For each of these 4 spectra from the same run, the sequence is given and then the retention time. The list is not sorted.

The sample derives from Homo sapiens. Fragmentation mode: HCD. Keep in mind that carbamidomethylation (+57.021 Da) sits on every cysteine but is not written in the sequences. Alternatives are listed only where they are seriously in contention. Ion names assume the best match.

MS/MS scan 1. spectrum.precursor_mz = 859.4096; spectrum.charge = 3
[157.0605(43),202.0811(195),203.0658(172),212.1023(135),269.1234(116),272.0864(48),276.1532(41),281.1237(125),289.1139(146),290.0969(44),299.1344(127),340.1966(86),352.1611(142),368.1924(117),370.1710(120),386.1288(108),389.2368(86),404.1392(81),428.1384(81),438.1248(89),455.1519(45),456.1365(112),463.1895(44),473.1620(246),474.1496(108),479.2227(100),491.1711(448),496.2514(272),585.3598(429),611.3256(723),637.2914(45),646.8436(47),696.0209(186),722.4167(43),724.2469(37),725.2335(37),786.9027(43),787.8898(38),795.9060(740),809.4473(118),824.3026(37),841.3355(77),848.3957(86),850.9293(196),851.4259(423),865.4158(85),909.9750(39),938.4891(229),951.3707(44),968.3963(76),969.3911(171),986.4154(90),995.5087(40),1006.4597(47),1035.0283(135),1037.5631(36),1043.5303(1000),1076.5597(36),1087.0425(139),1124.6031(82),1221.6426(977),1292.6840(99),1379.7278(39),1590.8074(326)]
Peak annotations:
SN internal: 202.08
b2: 203.07
PN internal: 212.10
PGN internal: 269.12
b3-H2O: 272.09
y2: 276.15
NSP-H2O internal: 281.12
SNS internal: 289.11
b3: 290.10
NSP internal: 299.13
PGNV internal: 368.19
PNSA internal: 370.17
b4-H2O: 386.13
y3: 389.24
b4: 404.14
b5-H2O: 473.16
b5-NH3: 474.15
b5: 491.17
PGNVQ internal: 496.25
y5: 585.36
y11++: 611.33
PSVESH internal: 637.29
y12++: 646.84
y6: 722.42
y15-H2O++: 786.90
y15++: 795.91
y7: 809.45
b9-NH3: 841.34
y16-H2O++: 850.93
y16-NH3++: 851.43
y8: 938.49
b10-H2O: 968.40
b10-NH3: 969.39
b10: 986.42
y9: 1037.56
y20++: 1043.53
y21++: 1087.04
y11: 1221.64
y12: 1292.68
y15: 1590.81
Candidates, best first:
1. SDSNSPGNVQPNSAPSVESHPVLEK (confidence 0.99)
RT (min): 31.5

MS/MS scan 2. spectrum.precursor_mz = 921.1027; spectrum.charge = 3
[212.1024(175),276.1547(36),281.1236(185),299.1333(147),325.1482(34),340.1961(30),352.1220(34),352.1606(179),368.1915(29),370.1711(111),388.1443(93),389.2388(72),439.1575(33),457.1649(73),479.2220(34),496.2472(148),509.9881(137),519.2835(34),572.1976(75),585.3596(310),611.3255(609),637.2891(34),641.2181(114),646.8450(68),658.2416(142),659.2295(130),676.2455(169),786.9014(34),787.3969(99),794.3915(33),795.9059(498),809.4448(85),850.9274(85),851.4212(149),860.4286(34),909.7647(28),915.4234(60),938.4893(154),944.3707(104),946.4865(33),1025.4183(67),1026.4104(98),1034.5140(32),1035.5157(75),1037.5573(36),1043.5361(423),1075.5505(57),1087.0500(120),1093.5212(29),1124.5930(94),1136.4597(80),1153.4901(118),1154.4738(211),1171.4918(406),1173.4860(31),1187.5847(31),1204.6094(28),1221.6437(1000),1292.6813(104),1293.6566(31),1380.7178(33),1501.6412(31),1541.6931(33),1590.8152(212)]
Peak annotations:
PN internal: 212.10
y2: 276.15
NSP-H2O internal: 281.12
NSP internal: 299.13
PGNV internal: 368.19
PNSA internal: 370.17
b5: 388.14
y3: 389.24
b6-H2O: 457.16
PGNVQ internal: 496.25
y9++: 519.28
b7-NH3: 572.20
y5: 585.36
y11++: 611.33
PSVESH internal: 637.29
y12++: 646.85
b8-H2O: 658.24
b8-NH3: 659.23
b8: 676.25
y15-H2O++: 786.90
y15-NH3++: 787.40
y15++: 795.91
y7: 809.44
y16-H2O++: 850.93
y16-NH3++: 851.42
parent-NH3+++: 915.42
y8: 938.49
b11: 944.37
b12-H2O: 1025.42
b12-NH3: 1026.41
y20-H2O++: 1034.51
y9: 1037.56
y20++: 1043.54
y21++: 1087.05
y10: 1124.59
b13-H2O: 1153.49
b13-NH3: 1154.47
b13: 1171.49
y23++: 1187.58
y11-NH3: 1204.61
y11: 1221.64
y12: 1292.68
y15: 1590.82
Candidates, best first:
1. GAGSDSNSPGNVQPNSAPSVESHPVLEK (confidence 0.99)
RT (min): 31.5

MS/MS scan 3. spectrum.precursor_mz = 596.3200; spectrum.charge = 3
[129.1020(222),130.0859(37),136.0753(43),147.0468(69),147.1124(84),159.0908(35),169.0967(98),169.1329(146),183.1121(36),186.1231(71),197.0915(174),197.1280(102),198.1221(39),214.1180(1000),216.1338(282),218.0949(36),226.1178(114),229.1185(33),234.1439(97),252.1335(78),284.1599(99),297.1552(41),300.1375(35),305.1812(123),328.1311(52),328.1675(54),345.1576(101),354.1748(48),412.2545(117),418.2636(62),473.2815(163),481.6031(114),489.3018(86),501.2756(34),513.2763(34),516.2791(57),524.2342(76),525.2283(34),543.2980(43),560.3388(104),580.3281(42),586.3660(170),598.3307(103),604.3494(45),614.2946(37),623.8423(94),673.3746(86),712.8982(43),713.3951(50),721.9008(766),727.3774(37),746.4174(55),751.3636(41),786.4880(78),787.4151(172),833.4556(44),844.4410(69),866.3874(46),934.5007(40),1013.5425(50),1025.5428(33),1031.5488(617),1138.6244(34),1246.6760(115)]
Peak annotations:
y1-H2O: 129.10
y1-NH3: 130.09
y1: 147.11
imm(W): 159.09
PV-CO internal: 169.13
a2: 186.12
b2-NH3: 197.09
PV internal: 197.13
b2: 214.12
y2-H2O: 216.13
y2: 234.14
PVS internal: 284.16
y3: 305.18
b3-NH3: 328.13
MPV internal: 328.17
b3: 345.16
PVSK internal: 412.25
y4: 418.26
y14+++: 481.60
y5: 489.30
y10++: 516.28
y6: 560.34
y11++: 580.33
PTSWAA internal: 614.29
y12++: 623.84
y13++: 673.37
y14-H2O++: 712.90
y14-NH3++: 713.40
y14++: 721.90
y7: 746.42
y15++: 787.42
y8: 833.46
y16++: 844.44
y9: 934.50
y10-H2O: 1013.54
y10: 1031.55
y12: 1246.68
Candidates, best first:
1. VNMPVSKPTSWAAIASK (confidence 0.99)
RT (min): 39.4

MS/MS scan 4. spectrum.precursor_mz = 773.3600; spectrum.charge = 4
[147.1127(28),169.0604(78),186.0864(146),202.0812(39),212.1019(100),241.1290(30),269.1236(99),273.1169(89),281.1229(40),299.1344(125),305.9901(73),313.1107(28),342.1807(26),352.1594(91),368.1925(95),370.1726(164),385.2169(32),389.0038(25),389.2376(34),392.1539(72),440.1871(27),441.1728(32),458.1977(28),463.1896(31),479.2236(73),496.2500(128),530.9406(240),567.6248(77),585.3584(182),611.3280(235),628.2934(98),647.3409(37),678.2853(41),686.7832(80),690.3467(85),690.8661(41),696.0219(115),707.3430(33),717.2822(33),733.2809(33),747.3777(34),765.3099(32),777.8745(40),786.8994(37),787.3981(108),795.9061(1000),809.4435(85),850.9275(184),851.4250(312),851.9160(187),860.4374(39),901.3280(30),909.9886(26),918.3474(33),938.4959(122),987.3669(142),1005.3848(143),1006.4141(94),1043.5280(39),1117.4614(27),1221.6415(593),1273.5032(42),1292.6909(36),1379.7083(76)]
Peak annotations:
y1: 147.11
b2-NH3: 169.06
b2: 186.09
SN internal: 202.08
PN internal: 212.10
PGN internal: 269.12
b3: 273.12
NSP-H2O internal: 281.12
NSP internal: 299.13
b4-NH3: 313.11
PGNV internal: 368.19
PNSA internal: 370.17
y3: 389.24
b6-H2O: 440.19
b6-NH3: 441.17
b6: 458.20
PGNVQ internal: 496.25
y15+++: 530.94
y5: 585.36
y11++: 611.33
y20+++: 696.02
b9: 717.28
y14++: 747.38
y15-H2O++: 786.90
y15-NH3++: 787.40
y15++: 795.91
y7: 809.44
y16-H2O++: 850.93
y16-NH3++: 851.43
b11-NH3: 901.33
b11: 918.35
y8: 938.50
b12-H2O: 987.37
b12: 1005.38
y20++: 1043.53
y11: 1221.64
b15: 1273.50
y12: 1292.69
y13: 1379.71
Candidates, best first:
1. GQSGGAGSDSNSPGNVQPNSAPSVESHPVLEK (confidence 0.99)
RT (min): 31.4